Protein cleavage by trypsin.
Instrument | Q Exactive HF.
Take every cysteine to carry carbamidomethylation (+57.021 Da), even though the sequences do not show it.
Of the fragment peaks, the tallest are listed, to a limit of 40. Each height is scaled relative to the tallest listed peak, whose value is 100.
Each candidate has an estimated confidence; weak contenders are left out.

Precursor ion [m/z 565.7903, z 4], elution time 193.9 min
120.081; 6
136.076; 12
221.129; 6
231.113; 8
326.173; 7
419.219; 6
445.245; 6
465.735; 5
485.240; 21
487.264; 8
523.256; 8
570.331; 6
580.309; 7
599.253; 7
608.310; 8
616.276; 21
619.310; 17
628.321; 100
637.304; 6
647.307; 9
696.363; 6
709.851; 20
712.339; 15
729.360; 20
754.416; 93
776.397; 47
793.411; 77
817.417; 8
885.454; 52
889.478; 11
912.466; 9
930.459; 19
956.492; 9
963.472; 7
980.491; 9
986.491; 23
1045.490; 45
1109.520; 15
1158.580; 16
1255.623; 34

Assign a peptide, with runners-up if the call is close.
NLQEMILYPIDHPEKYEK 99%

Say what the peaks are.
y5 (696.363), y6 (793.411), y7 (930.459), y7++ (465.735), y8 (1045.490), y8++ (523.256), y9 (1158.580), y10 (1255.623), y10++ (628.321), y10+++ (419.219), y11++ (709.851), b4 (485.240), b5 (616.276), b6 (729.360), y6-NH3 (776.397), y7-H2O (912.466), y10-H2O++ (619.310), b5-NH3 (599.253), b6-NH3 (712.339), internal PID (326.173), internal PEKYE (647.307), imm Y (136.076)

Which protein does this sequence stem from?
Cell division protein CDC48CY (TGVEG_273090, B9PFU8, Toxoplasma gondii), residues 494 to 511 (not unique: other genes encoding it, 1).

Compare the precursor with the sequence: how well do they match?
The calculated value is m/z 565.7884, and the resulting error is +3.3 ppm.

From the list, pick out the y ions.
y5, y6, y7, y8, y9, y10 and y11.

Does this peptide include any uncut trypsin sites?
Yes, 1: after K15.